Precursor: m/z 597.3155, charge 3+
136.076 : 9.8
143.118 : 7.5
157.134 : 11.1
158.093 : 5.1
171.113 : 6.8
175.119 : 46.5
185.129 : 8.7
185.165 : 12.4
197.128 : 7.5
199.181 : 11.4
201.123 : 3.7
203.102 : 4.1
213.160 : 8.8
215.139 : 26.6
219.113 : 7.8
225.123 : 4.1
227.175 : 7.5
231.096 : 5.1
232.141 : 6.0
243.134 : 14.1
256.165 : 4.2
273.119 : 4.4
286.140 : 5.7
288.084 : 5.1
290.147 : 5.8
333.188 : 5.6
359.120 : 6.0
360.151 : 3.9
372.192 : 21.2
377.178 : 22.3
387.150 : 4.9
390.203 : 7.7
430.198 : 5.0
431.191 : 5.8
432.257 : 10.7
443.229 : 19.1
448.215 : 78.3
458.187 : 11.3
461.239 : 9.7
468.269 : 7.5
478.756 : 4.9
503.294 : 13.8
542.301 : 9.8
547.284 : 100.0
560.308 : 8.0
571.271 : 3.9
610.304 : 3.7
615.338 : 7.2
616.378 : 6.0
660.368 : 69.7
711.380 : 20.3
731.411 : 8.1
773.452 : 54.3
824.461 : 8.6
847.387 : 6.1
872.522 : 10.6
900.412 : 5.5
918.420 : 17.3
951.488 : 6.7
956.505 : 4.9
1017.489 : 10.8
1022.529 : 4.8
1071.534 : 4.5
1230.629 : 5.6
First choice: ELFAVGDDAVLLVASDR
Estimated confidence: 99%
Lower-ranked matches: none in contention
Modified residues: none; Chemical formula: C79H128N20O27; Calculated monoisotopic mass: 1788.9258 Da; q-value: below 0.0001; Protein match: Phosphoribosylaminoimidazole-succinocarboxamide synthase (purC, Q0RB96); Position in protein: 21-37; Residues whose order the peaks leave open: E1-L2, G6-D8
Peak annotations: [(143.118, "internal-AV-CO"), (158.093, "y1-NH3"), (171.113, "internal-AV"), (175.119, "y1"), (185.165, "internal-VL-CO"), (199.181, "internal-LL-CO"), (213.160, "internal-VL"), (215.139, "a2"), (219.113, "internal-FA"), (225.123, "b2-H2O"), (227.175, "internal-LL"), (243.134, "b2"), (273.119, "y2-NH3"), (286.140, "internal-DAV"), (288.084, "internal-GDD"), (290.147, "y2"), (359.120, "internal-GDDA"), (360.151, "y3-NH3"), (372.192, "b3-H2O"), (377.178, "y3"), (387.150, "internal-VGDD"), (390.203, "b3"), (431.191, "y4-NH3"), (443.229, "b4-H2O"), (448.215, "y4"), (461.239, "b4"), (542.301, "b5-H2O"), (547.284, "y5"), (560.308, "b5"), (660.368, "y6"), (773.452, "y7"), (847.387, "b8"), (872.522, "y8"), (900.412, "b9-H2O"), (918.420, "b9"), (1017.489, "b10"), (1230.629, "y12")]
Looks chimeric with: AIALSLAEAGYDLAVSAR [z=3] - b2 185.129, b3 256.165, y3 333.188, y4 432.257, y5 503.294, y6 616.378, y9 951.488, y10 1022.529

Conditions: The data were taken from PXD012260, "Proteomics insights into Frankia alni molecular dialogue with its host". The sample analysed here came from Frankia alni ACN14a. Sample details: strain: ACN14a. The digestion used trypsin. Instrument: Q Exactive.